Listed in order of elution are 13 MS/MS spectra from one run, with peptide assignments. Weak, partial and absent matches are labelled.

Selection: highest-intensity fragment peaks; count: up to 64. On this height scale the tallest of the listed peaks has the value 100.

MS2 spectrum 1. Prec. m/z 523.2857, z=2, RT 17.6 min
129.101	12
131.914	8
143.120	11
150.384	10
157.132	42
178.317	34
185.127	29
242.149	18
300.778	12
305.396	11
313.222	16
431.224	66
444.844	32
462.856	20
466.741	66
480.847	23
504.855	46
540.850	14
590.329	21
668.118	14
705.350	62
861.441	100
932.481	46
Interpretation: IAGVDESARK - very likely, 90%
Modified residues: none
Backbone bonds with an ion: 5 of 9
Residues the ladder does not order: E6-K10
Identified fragments: 861.44: y8, 431.22: y8++, 466.74: y9++, 705.35: y6, 932.48: y9, 157.13: a2, 185.13: b2, 590.33: y5, 242.15: b3, 129.10: y1-H2O

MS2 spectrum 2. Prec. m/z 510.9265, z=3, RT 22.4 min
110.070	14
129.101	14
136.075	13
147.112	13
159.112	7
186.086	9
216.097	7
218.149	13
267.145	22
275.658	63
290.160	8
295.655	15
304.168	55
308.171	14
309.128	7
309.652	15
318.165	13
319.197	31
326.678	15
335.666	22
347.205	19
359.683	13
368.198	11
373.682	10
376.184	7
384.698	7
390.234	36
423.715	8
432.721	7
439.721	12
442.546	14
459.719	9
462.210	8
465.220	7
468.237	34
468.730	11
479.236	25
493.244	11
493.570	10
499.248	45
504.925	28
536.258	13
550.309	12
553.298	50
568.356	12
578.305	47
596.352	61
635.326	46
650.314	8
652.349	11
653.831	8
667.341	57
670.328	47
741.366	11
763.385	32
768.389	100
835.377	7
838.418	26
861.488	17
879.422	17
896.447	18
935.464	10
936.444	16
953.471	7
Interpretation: no reliable match

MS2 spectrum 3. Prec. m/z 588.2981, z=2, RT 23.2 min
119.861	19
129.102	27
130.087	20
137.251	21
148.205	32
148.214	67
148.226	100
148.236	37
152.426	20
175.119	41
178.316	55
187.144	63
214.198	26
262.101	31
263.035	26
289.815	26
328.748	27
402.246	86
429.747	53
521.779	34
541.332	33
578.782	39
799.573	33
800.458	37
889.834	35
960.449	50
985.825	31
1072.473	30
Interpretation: unidentified

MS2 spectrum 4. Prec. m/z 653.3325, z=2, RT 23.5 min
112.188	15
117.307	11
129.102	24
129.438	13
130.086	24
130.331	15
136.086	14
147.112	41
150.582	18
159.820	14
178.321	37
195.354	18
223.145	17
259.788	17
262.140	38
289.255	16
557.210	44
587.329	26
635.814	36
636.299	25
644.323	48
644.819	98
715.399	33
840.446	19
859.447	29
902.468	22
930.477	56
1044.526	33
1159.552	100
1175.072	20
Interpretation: RLSVMQGSANDK - very likely, 95%
Modified residues: none
Backbone bonds with an ion: 6 of 11
Residues the ladder does not order: R1-M5, G7-S8
Identified fragments: 1159.55: b11, 644.82: prec-NH3++, 930.48: b9, 644.32: prec-H2O++, 147.11: y1, 262.14: y2, 715.40: b6, 1044.53: b10, 859.45: b8, 587.33: b5, 130.09: y1-NH3, 129.10: y1-H2O

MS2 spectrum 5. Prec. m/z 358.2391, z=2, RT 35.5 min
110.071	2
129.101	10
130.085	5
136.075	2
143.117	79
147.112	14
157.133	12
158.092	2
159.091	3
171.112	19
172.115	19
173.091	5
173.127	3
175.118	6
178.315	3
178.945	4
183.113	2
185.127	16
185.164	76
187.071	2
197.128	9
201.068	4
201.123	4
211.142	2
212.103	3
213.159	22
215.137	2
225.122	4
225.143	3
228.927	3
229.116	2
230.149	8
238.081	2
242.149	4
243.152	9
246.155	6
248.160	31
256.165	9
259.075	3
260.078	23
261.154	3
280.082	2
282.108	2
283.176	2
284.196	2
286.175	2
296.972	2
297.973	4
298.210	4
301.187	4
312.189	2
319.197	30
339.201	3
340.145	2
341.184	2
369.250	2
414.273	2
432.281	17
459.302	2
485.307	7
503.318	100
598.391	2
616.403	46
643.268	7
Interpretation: VLALATK - very likely, 95%
Modified residues: none
Backbone bonds with an ion: 6 of 6
Residues the ladder does not order: none
Identified fragments: 503.32: y5, 185.16: a2, 616.40: y6, 248.16: y2, 319.20: y3, 213.16: b2, 432.28: y4, 185.13: internal-LA, 147.11: y1, 157.13: internal-LA-CO, 129.10: y1-H2O, 256.17: internal-ALA, 230.15: y2-H2O, 485.31: y5-H2O, 130.09: y1-NH3, 173.09: internal-AT, 298.21: internal-LAL, 301.19: y3-H2O, 286.18: internal-LAT, 284.20: b3, 598.39: y6-H2O, 369.25: internal-LALA, 414.27: y4-H2O

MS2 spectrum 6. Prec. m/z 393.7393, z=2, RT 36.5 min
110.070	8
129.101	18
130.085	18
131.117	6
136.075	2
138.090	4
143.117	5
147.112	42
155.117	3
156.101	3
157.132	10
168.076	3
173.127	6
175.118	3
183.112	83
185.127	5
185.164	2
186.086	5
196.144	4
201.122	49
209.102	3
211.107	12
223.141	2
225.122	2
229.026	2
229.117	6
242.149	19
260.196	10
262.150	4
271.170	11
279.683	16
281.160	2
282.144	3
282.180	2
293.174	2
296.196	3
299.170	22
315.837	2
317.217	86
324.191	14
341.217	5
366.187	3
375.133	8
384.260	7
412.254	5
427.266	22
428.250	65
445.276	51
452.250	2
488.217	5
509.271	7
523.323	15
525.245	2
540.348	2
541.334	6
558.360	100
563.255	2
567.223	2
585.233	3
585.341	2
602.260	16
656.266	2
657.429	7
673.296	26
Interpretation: EVLQGLK - near certain, 98%
Modified residues: none
Backbone bonds with an ion: 6 of 6
Residues the ladder does not order: none
Identified fragments: 558.36: y5, 317.22: y3, 428.25: y4-NH3, 445.28: y4, 201.12: a2, 147.11: y1, 299.17: internal-LQG, 427.27: y4-H2O, 242.15: internal-LQ, 129.10: y1-H2O, 130.09: y1-NH3, 279.68: y5++, 324.19: b3-H2O, 211.11: b2-H2O, 271.17: y5-NH3++, 260.20: y2, 657.43: y6, 509.27: b5-H2O, 541.33: y5-NH3, 229.12: b2, 341.22: internal-VLQ, 186.09: internal-QG, 412.25: internal-LQGL, 452.25: b4-H2O, 223.14: y4++

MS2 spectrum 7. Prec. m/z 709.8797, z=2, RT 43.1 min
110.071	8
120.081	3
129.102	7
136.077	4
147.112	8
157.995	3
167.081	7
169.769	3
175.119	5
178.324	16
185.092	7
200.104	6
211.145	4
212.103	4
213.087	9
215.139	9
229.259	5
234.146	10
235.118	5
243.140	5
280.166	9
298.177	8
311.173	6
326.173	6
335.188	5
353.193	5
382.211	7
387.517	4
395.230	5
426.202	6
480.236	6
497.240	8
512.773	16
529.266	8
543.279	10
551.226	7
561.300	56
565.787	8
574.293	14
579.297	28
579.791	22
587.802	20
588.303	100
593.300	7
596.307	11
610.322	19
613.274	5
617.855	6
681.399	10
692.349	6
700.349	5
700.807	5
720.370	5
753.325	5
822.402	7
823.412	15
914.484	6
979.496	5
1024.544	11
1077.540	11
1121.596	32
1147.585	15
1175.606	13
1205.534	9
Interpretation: not identified

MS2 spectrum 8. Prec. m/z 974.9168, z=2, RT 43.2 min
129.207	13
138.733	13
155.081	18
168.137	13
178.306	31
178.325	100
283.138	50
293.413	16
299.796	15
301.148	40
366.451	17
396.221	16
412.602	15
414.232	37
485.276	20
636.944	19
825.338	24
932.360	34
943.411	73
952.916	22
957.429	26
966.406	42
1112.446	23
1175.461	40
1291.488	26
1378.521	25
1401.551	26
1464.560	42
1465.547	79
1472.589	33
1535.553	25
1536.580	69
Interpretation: ATQLASSDGWGTM[Oxidation]C[Nethylmaleimide]SHR - very likely, 90%
Modified residues: oxidation on M13 and N-ethylmaleimide on C14
Backbone bonds with an ion: 5 of 16
Residues the ladder does not order: A1-Q3, S6-D8, G9-W10, G11-R17
Identified fragments: 283.14: b3-H2O, 1464.56: y12, 966.41: prec-NH3++, 301.15: b3, 1175.46: y9, 414.23: b4, 932.36: y7, 485.28: b5, 155.08: b2-H2O, 396.22: b4-H2O

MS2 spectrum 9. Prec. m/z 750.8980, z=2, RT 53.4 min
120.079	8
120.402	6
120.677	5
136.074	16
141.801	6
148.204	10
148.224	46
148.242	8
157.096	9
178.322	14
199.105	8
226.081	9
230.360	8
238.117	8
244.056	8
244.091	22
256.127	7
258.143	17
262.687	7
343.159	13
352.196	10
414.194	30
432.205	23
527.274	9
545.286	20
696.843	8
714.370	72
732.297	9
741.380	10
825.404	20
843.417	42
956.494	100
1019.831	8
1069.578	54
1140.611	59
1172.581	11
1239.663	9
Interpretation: unassigned

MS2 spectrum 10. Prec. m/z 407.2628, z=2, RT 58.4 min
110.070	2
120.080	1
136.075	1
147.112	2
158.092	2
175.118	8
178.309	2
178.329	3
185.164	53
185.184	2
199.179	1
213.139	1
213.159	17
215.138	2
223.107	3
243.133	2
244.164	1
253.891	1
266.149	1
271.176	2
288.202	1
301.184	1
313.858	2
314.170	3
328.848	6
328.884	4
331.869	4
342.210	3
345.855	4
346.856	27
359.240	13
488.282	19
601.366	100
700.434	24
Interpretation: no peptide assigned

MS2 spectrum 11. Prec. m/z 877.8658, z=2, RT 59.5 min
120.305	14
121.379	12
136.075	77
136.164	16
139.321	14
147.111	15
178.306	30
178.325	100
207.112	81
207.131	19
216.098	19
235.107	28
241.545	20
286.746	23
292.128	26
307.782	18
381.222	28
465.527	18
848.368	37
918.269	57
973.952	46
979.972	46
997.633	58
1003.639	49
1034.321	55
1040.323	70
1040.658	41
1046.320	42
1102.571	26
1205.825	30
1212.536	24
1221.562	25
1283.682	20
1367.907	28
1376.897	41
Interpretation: unknown

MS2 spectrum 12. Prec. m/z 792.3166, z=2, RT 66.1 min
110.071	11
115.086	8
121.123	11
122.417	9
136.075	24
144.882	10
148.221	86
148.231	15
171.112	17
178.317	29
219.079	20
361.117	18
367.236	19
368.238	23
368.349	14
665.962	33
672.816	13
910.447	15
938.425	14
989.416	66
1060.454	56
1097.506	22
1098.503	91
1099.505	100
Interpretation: DMNYAGSTC[Nethylmaleimide]IC[Nethylmaleimide]R - very likely, 85%
Modified residues: N-ethylmaleimide on C9 and N-ethylmaleimide on C11
Backbone bonds with an ion: 3 of 11
Residues the ladder does not order: D1-N3, G6-R12
Identified fragments: 989.42: y7, 1060.45: y8, 136.08: Y immonium, 219.08: a2, 361.12: b3

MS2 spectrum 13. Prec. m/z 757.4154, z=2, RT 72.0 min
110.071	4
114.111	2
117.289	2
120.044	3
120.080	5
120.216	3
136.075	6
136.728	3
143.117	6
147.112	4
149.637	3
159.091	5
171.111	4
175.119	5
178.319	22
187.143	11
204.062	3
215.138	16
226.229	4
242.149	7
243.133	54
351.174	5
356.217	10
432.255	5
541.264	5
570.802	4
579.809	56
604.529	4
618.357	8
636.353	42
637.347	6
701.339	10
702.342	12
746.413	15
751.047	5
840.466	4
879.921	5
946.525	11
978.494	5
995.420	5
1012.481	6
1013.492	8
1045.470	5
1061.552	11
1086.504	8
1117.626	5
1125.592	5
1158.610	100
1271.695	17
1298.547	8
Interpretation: IELPDSLQSVSGIR - near certain, 98%
Modified residues: none
Backbone bonds with an ion: 8 of 13
From protein: BY PROTMAP: gi|472585368|gb|EMS22922.1| WD repeat protein [Rhodosporidium toruloides NP11] gi|647399522|emb|CDR44370.1| RHTO0S09e03180g1_1 [Rhodosporidium toruloides] (FGENESH: predicted gene_11.213, A0A0K3CRS0)
Residues the ladder does not order: I1-E2, S6-L7, S9-V10, S11-I13
Identified fragments: 1158.61: y11, 579.81: y11++, 243.13: b2, 636.35: y12++, 1271.70: y12, 215.14: a2, 746.41: y7, 946.53: y9, 1061.55: y10, 356.22: b3, 618.36: y6, 242.15: internal-LQ, 143.12: internal-GI-CO, 175.12: y1, 541.26: internal-PDSLQ, 432.26: y4, 171.11: internal-GI, 570.80: y11-H2O++

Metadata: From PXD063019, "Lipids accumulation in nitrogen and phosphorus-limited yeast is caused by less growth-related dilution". Species in the dataset: Yarrowia lipolytica and Rhodotorula toruloides. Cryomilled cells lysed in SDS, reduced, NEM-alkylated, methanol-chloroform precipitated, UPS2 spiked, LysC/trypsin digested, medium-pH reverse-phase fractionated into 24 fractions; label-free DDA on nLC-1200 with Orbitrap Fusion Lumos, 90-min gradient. Recorded for this sample: strain: IFO0880; material: cells; method: label-free data-dependent acquisition, Orbitrap Fusion Lumos. Digestion: trypsin. The technique used to fragment the peptides was HCD.